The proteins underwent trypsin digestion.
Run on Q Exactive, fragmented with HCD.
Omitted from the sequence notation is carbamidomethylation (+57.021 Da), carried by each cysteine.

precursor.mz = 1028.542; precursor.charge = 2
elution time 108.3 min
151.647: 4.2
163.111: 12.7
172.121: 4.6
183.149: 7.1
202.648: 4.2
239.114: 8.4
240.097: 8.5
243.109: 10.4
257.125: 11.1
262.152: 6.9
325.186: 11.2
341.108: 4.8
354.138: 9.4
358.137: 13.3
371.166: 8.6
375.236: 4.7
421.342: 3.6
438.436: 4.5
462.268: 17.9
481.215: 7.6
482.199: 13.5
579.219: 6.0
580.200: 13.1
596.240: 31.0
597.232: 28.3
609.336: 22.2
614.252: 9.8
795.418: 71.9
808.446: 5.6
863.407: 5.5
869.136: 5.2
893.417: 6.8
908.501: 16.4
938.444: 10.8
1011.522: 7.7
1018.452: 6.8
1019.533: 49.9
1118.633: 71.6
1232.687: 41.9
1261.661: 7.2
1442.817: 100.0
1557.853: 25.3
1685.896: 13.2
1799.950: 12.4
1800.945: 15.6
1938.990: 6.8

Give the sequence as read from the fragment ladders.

Charge 2+ and m/z 1028.542 put the neutral mass of the precursor at 2055.069 Da.

y series, C-terminal end first, starting from the mass of water plus a proton (19.018):
y2 262.152: +243.134 = a gap, perhaps D + K, or R + S
y3 375.236: +113.084 = L/I
y4 462.268: +87.032 = S
y5 609.336: +147.068 = F
y6 795.418: +186.082 = W
y7 908.501: +113.083 = L/I
y9 1118.633: +210.132 = a gap, perhaps L/I + P
y10 1232.687: +114.054 = N
y12 1442.817: +210.130 = a gap, perhaps L/I + P
y13 1557.853: +115.036 = D
y14 1685.896: +128.043 = Q
y15 1799.950: +114.054 = N
Delta mass, final y ion to intact peptide (MH+): 256.13 = perhaps Q + Q

b series from the N-terminal end, starting value H+ (1.007):
b2 257.125: +256.118 = perhaps Q + Q
b3 371.166: +114.041 = N
b5 614.252: +243.086 = a gap, perhaps D + Q, or E + N, or G + W
b 938.444: +324.192 = a gap that this step does not resolve
b 1261.661: +323.217 = a gap that this step does not resolve

Result: <256.118>NQD<210.130>N<210.132>LWFSL<243.134>, incomplete where a mass is shown. L is written for L/I.

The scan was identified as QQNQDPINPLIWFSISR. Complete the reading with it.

256.118: QQ, 256.117 by calculation
210.130: PI, 210.137 by calculation
210.132: PL, 210.137 by calculation
243.134: SR, 243.133 by calculation
Its calculated mass is 2055.054 Da, and the precursor gives 2055.069.

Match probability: 0.90
Identified fragments: 262.152 y(2)+, 375.236 y(3)+, 462.268 y(4)+, 609.336 y(5)+, 795.418 y(6)+, 908.501 y(7)+, 1118.633 y(9)+, 1232.687 y(10)+, 1442.817 y(12)+, 1557.853 y(13)+, 1685.896 y(14)+, 1799.950 y(15)+, 257.125 b(2)+, 371.166 b(3)+, 614.252 b(5)+, 938.444 b(8)+, 1261.661 b(11)+, 239.114 b(2)-H2O+, 240.097 b(2)-NH3+, 354.138 b(3)-NH3+, 481.215 b(4)-H2O+, 482.199 b(4)-NH3+, 596.240 b(5)-H2O+, 597.232 b(5)-NH3+, 1018.452 b(9)-NH3+, 1019.533 prec-H2O++, 243.109 internal QN, 325.186 internal PIN, 358.137 internal NQD, 1800.945 y(15)+ 13C